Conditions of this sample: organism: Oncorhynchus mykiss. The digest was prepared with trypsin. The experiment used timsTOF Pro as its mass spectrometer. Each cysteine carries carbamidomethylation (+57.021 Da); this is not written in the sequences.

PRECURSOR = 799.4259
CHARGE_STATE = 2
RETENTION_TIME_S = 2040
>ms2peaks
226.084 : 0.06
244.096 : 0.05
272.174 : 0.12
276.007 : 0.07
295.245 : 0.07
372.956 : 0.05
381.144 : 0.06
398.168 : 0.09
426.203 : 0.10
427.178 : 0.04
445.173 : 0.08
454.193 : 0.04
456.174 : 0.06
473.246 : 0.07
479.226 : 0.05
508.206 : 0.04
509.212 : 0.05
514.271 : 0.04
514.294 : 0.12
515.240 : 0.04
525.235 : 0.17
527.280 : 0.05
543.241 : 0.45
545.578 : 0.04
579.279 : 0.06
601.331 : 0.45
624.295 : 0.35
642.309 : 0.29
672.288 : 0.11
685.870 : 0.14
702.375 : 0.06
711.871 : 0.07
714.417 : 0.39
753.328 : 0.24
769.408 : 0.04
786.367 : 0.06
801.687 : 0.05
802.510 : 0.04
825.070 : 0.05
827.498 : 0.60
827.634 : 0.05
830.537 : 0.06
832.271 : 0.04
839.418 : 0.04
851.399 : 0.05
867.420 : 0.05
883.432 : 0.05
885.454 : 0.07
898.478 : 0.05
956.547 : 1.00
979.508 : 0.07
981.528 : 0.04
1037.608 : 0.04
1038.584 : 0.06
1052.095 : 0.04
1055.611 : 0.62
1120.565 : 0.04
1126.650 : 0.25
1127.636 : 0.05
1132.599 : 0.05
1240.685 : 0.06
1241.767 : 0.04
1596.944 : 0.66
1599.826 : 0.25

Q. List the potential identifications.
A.
  EVENAVELISEIPR: 99%

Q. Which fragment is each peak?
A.
272.174  y2
454.193  b4-H2O
514.294  y4
525.235  b5-H2O
543.241  b5
601.331  y5
624.295  b6-H2O
642.309  b6
714.417  y6
827.498  y7
867.420  b8-NH3
956.547  y8
979.508  b9-H2O
1037.608  y9-H2O
1038.584  y9-NH3
1055.611  y9
1126.650  y10
1240.685  y11

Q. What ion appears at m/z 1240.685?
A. The signal at m/z 1240.685 is annotated y11: the last 11 residues (NAVELISEIPR), charge 1+.

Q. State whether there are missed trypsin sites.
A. Missed sites: 0.

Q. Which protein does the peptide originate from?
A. Apolipoprotein M (GSONMT00052017001, A0A060YU50, Oncorhynchus mykiss), residues 206 to 219.